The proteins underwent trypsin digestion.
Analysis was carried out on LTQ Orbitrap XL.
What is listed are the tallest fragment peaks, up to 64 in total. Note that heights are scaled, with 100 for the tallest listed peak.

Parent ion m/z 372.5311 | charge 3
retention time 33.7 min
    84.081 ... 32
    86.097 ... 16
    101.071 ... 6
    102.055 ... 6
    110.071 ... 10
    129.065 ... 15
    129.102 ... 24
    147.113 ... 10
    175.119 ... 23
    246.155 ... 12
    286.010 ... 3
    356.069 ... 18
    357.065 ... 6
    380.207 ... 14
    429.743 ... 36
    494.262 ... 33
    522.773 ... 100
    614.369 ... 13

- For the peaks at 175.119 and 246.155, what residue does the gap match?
  It works out to 71.036, which fits alanine (A) (residue mass 71.037).

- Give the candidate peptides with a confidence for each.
  1. AGEVVEREAR, probability 99%

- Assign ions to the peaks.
  175.12 [y1], 246.16 [y2], 380.21 [y6(2+)], 429.74 [y7(2+)], 494.26 [y8(2+)], 522.77 [y9(2+)], 129.07 [b2], 101.07 [a2], 102.06 [immonium E]

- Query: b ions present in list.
  b2.